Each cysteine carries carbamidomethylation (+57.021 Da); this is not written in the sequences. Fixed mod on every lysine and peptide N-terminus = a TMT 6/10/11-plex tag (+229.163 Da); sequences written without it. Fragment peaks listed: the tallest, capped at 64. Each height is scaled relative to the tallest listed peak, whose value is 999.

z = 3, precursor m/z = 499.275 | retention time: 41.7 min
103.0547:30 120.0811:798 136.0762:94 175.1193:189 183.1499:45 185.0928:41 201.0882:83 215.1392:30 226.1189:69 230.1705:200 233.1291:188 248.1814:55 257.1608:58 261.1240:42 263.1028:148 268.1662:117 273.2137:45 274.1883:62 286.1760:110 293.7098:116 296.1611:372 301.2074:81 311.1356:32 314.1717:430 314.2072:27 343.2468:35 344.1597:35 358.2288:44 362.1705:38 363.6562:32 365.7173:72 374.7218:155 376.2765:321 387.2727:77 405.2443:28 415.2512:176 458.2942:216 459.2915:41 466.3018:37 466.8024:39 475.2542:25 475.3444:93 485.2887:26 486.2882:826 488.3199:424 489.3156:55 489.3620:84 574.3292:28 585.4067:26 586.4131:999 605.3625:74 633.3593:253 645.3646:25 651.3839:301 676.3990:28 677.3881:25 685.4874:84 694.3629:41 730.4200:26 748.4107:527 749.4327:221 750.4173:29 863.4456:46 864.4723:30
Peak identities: 120.0811 -> F immonium, 136.0762 -> Y immonium, 175.1193 -> y1, 215.1392 -> internal TL, 230.1705 -> whole tag, 233.1291 -> internal PY-CO, 257.1608 -> y2-NH3, 261.1240 -> internal PY, 263.1028 -> internal FD, 273.2137 -> a1, 274.1883 -> y2, 301.2074 -> b1, 314.2072 -> internal TLV, 344.1597 -> internal PYT-H2O, 358.2288 -> b2, 362.1705 -> internal PYT, 365.7173 -> y6-H2O++, 374.7218 -> y6++, 387.2727 -> y3, 415.2512 -> b3, 458.2942 -> a4, 475.2542 -> internal PYTL, 486.2882 -> b4, 488.3199 -> y4, 605.3625 -> a5, 633.3593 -> b5, 651.3839 -> y5, 730.4200 -> y6-H2O, 748.4107 -> precursor++
Shortlist:
  AGGAFDPYTLVR 99%
Intensity explained: 57%
Cleavages seen: 11 of 11
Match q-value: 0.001
From protein: Synaptogyrin-1 (Syngr1, O55100)
Organism: Mus musculus
Neutral mass: 1494.803 Da
Order not shown by the fragments: none

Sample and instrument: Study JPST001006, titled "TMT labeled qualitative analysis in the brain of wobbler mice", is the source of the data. Species: Mus musculus. Conditions of this sample: material: brain; tmt mix: wobbler and wild type; fraction: 12. Digestion: trypsin. Mass spectrometer: Q Exactive.